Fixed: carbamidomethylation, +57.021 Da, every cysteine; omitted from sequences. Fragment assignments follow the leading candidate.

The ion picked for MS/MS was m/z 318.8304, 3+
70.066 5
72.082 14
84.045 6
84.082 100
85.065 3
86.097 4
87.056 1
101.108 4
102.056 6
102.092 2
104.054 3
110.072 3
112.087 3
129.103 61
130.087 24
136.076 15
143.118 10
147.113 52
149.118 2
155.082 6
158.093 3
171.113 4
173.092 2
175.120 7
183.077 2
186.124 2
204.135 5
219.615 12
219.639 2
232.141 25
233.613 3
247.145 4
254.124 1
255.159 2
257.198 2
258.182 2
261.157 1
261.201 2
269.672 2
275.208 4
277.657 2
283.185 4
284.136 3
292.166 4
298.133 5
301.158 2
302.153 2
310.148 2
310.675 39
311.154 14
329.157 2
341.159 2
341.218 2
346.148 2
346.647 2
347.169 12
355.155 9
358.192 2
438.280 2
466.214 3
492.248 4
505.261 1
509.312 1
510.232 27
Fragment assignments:
147.11: y1 +K
329.16: b3 +GRD
466.21: b4 +H
233.61: b4²⁺
298.13: b5²⁺ +E
355.16: b6²⁺ +N
129.10: y1-H2O
130.09: y1-NH3
346.15: b6-H2O²⁺
72.08: imm(V)
84.05: imm(E-H2O)
84.08: imm(K-NH3)
87.06: imm(N)
101.11: imm(K)
102.06: imm(E)
110.07: imm(H)
112.09: imm(R-NH3)
Proposed sequence: GRDHENVK - 0.99
Calculated monoisotopic mass: 953.4679 Da | Mass error: +1.5 ppm | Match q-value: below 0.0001 | Protein match: Peptidyl-prolyl cis-trans isomerase G (PPIG, Q13427) | Residues: 491-498 | Species: Homo sapiens | Residues the ladder does not order: G1-D3

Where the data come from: The origin of the sample is Homo sapiens. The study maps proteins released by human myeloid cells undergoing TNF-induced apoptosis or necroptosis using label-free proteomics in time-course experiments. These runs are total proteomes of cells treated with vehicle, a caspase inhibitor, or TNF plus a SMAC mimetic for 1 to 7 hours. Experimental condition: treatment: vehicle (DMSO); time: 7 h; method: label-free. The proteins had been digested by trypsin. Fragmentation type: HCD.